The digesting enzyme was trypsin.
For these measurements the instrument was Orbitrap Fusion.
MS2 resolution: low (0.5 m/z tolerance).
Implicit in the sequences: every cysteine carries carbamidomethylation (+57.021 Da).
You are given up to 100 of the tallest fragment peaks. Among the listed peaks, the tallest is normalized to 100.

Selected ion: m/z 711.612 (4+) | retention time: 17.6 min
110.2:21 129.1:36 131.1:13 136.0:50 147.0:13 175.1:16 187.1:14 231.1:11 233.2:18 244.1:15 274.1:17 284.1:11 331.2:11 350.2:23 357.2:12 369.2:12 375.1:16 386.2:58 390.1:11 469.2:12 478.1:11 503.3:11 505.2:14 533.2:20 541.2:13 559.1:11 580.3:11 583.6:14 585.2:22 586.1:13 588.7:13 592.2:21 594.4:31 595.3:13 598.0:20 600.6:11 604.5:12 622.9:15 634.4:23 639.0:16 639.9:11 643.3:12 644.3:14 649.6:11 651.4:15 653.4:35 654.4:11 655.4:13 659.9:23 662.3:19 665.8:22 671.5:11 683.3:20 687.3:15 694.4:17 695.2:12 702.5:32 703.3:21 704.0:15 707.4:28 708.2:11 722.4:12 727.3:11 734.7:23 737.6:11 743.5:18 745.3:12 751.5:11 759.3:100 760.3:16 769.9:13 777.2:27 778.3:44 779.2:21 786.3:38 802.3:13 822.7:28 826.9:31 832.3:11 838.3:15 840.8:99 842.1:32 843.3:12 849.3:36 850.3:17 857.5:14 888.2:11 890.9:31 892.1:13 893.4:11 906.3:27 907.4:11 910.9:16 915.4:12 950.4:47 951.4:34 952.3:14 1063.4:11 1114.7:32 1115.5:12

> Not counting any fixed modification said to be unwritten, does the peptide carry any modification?
No, nothing to report.

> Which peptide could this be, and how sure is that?
ICTLKPTEPEHHSIHLTAGENFVGR
Match confidence: 99%
Alternatives: none

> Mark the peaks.
y9 at 950.4, y7 at 778.3, y21 3+ at 786.3, y8 at 849.3, y9 13C at 951.4, y20 2+ at 1114.7, b15 2+ at 890.9, b15 3+ at 594.4, precursor-H2O 4+ at 707.4, y7 13C at 779.2, y5 at 592.2, y8 13C at 850.3, b2 at 274.1, b3 at 375.1, y1 at 175.1, b6 2+ or b3-H2O at 357.2, b12 2+ at 722.4, y3 at 331.2, y10 at 1063.4, y4 at 478.1